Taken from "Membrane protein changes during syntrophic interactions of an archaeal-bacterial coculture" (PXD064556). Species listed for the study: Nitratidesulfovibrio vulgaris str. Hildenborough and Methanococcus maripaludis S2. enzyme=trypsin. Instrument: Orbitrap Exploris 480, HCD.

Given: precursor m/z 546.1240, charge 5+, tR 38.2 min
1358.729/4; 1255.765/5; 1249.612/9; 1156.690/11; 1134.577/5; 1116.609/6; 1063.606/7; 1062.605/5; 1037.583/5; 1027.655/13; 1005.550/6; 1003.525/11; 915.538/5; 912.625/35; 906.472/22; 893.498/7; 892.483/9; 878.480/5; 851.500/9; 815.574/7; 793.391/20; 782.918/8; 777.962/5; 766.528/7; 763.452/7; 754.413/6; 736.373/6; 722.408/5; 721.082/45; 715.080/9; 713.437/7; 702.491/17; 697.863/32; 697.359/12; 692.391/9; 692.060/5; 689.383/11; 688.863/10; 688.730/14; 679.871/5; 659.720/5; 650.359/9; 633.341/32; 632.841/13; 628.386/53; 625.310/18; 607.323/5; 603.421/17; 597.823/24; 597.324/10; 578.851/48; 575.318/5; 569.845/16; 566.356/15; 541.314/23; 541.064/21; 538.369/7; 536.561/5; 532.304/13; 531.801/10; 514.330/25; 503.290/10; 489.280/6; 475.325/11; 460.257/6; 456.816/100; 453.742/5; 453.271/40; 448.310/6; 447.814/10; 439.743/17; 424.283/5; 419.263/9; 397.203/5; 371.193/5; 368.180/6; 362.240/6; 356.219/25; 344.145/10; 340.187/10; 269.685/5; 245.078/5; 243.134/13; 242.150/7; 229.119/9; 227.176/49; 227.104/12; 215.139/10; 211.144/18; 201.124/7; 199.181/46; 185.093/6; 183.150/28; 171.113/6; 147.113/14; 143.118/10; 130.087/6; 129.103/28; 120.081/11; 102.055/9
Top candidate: ILEPLPSFKFEGIVEDPLVKLSKK
Est. probability: 99%
PTMs: none; Formula: C130H212N28O35; Calculated mass: 2725.5670 Da; Error: +6.1 ppm; Explained intensity: 64%; Source protein: Tungsten-containing formylmethanofuran dehydrogenase 2 subunit C (fwdC, P0CW43)
Assignments: {"E immonium": 102.055, "F immonium": 120.081, "y1-H2O": 129.103, "y1-NH3": 130.087, "internal-GI-CO": 143.118, "y1": 147.113, "internal-GI": 171.113, "internal-PL-CO": 183.150, "internal-PS": 185.093, "a2": 199.181, "internal-LS": 201.124, "internal-PL": 211.144, "internal-LE-CO": 215.139, "internal-EP": 227.104, "b2": 227.176, "internal-VE": 229.119, "internal-LE": 243.134, "internal-ED": 245.078, "internal-LEP": 340.187, "internal-VED": 344.145, "b3": 356.219, "y3": 362.240, "y11^3": 419.263, "y8-H2O^2": 447.814, "b4": 453.271, "y8^2": 456.816, "internal-PSFK": 460.257, "y4": 475.325, "y9^2": 514.330, "b5": 566.356, "y10-H2O^2": 569.845, "y10^2": 578.851, "y5": 603.421, "internal-PSFKF": 607.323, "y11^2": 628.386, "y17^3": 659.720, "b12^2": 679.871, "y18^3": 688.730, "y6": 702.491, "y13^2": 713.437, "y19^3": 721.082, "internal-PSFKFE": 736.373, "y14^2": 777.962, "y7": 815.574, "y15^2": 851.500, "y8": 912.625, "y16^2": 915.538, "y9": 1027.655, "y10": 1156.690, "y11": 1255.765, "b12": 1358.729}
Probably co-isolated: AGLEAMGLELFAKER, 3+, precursor 545.63. Ions: b3 242.150, b4 371.193, y5 650.359, y6 763.452